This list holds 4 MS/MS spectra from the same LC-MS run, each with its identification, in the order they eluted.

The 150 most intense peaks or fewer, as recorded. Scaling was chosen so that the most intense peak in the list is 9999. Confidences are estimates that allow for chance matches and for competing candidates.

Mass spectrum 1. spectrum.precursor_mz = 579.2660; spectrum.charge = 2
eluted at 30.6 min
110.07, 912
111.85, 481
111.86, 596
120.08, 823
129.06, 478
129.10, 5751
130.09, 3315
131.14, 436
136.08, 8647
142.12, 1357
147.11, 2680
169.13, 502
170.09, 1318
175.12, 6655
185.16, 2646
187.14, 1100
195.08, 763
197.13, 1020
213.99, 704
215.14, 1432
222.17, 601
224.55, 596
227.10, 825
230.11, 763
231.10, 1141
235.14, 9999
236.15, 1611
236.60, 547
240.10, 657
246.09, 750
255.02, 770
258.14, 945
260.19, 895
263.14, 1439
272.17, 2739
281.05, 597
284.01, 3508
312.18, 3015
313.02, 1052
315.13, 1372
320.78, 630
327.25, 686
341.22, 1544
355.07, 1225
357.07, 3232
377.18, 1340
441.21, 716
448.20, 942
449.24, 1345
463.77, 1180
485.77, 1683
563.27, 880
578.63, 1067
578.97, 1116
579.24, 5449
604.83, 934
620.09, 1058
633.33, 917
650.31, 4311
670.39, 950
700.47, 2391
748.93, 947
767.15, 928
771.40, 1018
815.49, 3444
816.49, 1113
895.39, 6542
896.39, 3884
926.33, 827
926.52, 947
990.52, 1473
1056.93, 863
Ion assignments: 175.12: y1 +R; 312.18: y2 +H; 449.24: y3 +H; 563.27: y4 +N; 650.31: y5 +S; 895.39: y7 +NM; 448.20: y7²⁺; 263.14: b2 +YV; 377.18: b3 +N; 235.14: a2; 110.07: immonium H; 136.08: immonium Y; 236.15: a2 M+1; 896.39: y7 M+1
Best hit: YVNMSNHHR [confident, 99%]
Backbone bonds with an ion: 7 of 8
Taxon: Homo sapiens

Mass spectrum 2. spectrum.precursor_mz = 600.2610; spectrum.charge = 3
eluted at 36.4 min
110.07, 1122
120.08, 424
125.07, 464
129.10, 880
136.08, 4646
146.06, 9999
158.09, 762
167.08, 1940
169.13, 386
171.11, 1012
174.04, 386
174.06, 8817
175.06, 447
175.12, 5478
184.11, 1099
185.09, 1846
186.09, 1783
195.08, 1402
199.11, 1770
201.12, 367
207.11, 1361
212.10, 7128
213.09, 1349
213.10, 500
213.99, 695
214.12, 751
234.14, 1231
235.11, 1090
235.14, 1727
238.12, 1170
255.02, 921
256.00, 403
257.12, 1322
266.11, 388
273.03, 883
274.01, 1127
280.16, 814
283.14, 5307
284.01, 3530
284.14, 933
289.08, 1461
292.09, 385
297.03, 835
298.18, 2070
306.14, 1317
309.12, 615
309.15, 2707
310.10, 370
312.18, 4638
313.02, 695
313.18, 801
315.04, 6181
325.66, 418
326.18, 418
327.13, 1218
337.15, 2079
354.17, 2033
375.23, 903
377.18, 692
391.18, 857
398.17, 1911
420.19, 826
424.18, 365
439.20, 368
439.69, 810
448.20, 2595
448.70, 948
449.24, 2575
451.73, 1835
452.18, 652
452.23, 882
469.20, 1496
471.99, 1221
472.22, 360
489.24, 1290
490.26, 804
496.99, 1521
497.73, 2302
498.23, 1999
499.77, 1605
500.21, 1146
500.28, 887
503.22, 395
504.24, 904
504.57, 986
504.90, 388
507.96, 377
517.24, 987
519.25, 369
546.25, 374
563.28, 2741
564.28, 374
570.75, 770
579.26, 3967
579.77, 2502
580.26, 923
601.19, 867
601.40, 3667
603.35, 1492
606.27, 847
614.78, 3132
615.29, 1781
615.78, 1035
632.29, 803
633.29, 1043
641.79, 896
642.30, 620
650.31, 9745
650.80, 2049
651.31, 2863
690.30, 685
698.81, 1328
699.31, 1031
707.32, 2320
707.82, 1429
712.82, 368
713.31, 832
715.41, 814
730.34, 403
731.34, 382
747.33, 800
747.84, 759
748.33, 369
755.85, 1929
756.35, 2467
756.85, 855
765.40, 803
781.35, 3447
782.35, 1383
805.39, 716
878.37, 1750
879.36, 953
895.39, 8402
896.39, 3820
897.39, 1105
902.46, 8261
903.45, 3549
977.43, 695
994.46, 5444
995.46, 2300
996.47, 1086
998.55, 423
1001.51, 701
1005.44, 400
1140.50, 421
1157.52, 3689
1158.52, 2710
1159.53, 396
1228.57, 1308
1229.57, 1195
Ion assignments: 175.12: y1 +R; 312.18: y2 +H; 449.24: y3 +H; 563.28: y4 +N; 650.31: y5 +S; 325.66: y5²⁺; 781.35: y6 +M; 391.18: y6²⁺; 895.39: y7 +N; 448.20: y7²⁺; 994.46: y8 +V; 497.73: y8²⁺; 1157.52: y9 +Y; 579.26: y9²⁺; 1228.57: y10 +A; 614.78: y10²⁺; 707.32: y12²⁺ +NA; 755.85: y13²⁺ +P; 504.24: y13³⁺; 174.06: b1 +(ac)-M; 289.08: b2 +D; 158.09: y1-NH3; 546.25: y4-NH3; 633.29: y5-NH3; 878.37: y7-NH3; 439.20: y7-H2O²⁺; 439.69: y7-NH3²⁺; 977.43: y8-NH3; 1140.50: y9-NH3; 570.75: y9-NH3²⁺; 606.27: y10-NH3²⁺; 641.79: y11-NH3²⁺; 698.81: y12-NH3²⁺; 747.33: y13-NH3²⁺; 146.06: a1; 184.11: int PN-CO; 185.09: int DP-CO; 186.09: int NA; 207.11: int AY-CO; 212.10: int PN; 213.09: int DP; 214.12: int VN; 235.11: int AY; 257.12: int NAA; 283.14: int PNA; 306.14: int AAY; 327.13: int DPN; 354.17: int PNAA; 377.18: int YVN; 398.17: int DPNA; 420.19: int NAAY; 517.24: int PNAAY; 110.07: immonium H; 136.08: immonium Y; 175.06: b1 M+1; 213.10: int PN M+1; 284.14: int PNA M+1; 313.18: y2 M+1; 448.70: y7²⁺ M+1; 498.23: y8²⁺ M+1; 504.57: y13³⁺ M+1; 504.90: y13³⁺ M+2; 564.28: y4 M+1; 579.77: y9²⁺ M+1; 580.26: y9²⁺ M+2; 615.29: y10²⁺ M+1; 615.78: y10²⁺ M+2; 651.31: y5 M+1; 699.31: y12-NH3²⁺ M+1; 707.82: y12²⁺ M+1; 747.84: y13-NH3²⁺ M+1; 756.35: y13²⁺ M+1; 756.85: y13²⁺ M+2; 782.35: y6 M+1; 879.36: y7-NH3 M+1; 896.39: y7 M+1; 897.39: y7 M+2; 995.46: y8 M+1; 996.47: y8 M+2; 1158.52: y9 M+1; 1159.53: y9 M+2; 1229.57: y10 M+1
Best hit: (ac)-MDPNAAYVNMSNHHR [confident, 99%]
Backbone bonds with an ion: 13 of 14
Taxon: Homo sapiens

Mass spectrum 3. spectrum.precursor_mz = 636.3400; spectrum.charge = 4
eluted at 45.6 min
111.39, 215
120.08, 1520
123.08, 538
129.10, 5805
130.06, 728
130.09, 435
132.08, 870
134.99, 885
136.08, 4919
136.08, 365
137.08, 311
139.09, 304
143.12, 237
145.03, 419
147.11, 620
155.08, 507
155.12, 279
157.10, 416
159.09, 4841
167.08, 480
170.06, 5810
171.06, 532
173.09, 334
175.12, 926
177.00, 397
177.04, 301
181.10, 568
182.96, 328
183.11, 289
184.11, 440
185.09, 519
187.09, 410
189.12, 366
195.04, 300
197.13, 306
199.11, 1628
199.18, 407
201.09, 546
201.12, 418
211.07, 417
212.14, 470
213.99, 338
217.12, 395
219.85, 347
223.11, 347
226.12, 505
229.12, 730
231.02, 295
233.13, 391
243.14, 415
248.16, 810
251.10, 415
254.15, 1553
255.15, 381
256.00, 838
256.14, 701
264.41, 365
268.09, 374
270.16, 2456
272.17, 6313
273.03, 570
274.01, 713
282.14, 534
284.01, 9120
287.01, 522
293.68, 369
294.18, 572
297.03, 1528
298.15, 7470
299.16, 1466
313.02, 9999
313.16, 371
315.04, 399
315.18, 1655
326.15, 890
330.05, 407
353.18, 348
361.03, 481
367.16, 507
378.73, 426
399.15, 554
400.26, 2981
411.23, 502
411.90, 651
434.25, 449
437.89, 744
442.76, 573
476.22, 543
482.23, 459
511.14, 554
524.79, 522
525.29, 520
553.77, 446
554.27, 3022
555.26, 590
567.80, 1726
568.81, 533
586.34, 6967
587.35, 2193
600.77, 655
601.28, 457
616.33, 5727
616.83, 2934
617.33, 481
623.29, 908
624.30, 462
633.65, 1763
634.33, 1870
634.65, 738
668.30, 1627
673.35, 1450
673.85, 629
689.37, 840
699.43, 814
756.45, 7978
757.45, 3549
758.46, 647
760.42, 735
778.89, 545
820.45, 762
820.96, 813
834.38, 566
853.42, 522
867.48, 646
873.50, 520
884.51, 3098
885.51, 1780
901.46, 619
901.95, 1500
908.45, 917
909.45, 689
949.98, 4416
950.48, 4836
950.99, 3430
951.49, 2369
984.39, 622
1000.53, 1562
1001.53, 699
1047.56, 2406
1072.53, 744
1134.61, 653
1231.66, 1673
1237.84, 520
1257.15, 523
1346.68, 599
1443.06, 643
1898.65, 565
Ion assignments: 175.12: y1 +R; 272.17: y2 +P; 400.26: y3 +K; 586.34: y4 +W; 293.68: y4²⁺; 699.43: y5 +I; 756.45: y6 +G; 378.73: y6²⁺; 884.51: y7 +Q; 442.76: y7²⁺; 1047.56: y8 +Y; 1134.61: y9 +S; 567.80: y9²⁺; 1231.66: y10 +P; 616.33: y10²⁺; 411.23: y10³⁺; 673.35: y11²⁺ +N; 255.15: y2-NH3; 867.48: y7-NH3; 434.25: y7-NH3²⁺; 778.89: y13-NH3²⁺; 136.08: immonium Y; 159.09: immonium W; 137.08: immonium Y M+1; 587.35: y4 M+1; 616.83: y10²⁺ M+1; 617.33: y10²⁺ M+2; 673.85: y11²⁺ M+1; 757.45: y6 M+1; 885.51: y7 M+1
Best hit: KGKWKPPM(ox)IDNPSYQGIWKPR [fairly confident, 95%]
Backbone bonds with an ion: 11 of 20
Taxon: Homo sapiens

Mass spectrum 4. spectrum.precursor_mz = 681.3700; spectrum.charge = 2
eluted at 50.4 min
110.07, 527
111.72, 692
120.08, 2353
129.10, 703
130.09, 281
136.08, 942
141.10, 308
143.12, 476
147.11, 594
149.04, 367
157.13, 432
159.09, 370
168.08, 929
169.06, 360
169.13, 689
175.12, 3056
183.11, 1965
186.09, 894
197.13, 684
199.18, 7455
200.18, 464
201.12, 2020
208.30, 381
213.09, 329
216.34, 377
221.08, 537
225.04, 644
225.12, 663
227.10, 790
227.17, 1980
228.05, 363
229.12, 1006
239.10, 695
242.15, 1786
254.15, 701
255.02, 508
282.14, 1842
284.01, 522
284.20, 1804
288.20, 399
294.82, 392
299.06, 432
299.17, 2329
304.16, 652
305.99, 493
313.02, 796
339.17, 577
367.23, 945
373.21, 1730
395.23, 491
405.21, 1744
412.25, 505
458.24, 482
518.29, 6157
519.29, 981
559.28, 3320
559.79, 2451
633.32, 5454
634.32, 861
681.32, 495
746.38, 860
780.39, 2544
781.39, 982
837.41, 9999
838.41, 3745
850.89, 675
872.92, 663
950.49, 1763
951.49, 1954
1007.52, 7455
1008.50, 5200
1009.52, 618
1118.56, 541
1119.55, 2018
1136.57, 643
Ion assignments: 175.12: y1 +R; 304.16: y2 +E; 405.21: y3 +T; 518.29: y4 +L; 633.32: y5 +N(deam); 780.39: y6 +F; 837.41: y7 +G; 950.49: y8 +L; 1007.52: y9 +G; 227.17: b2 +LL; 412.25: b4 +QG; 1118.56: y10-NH3; 559.28: y10-H2O²⁺; 395.23: b4-NH3; 199.18: a2; 186.09: int QG; 201.12: int N(deam)L-CO; 229.12: int N(deam)L; 242.15: int LQ; 299.17: int LQG; 120.08: immonium F; 200.18: a2 M+1; 519.29: y4 M+1; 559.79: y10-H2O²⁺ M+1; 634.32: y5 M+1; 781.39: y6 M+1; 838.41: y7 M+1; 951.49: y8 M+1
Best hit: LLQGLGFN(deam)LTER [confident, 99%]
Backbone bonds with an ion: 10 of 11
Taxon: Homo sapiens

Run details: Source species: Homo sapiens. Fragment ions were generated by HCD.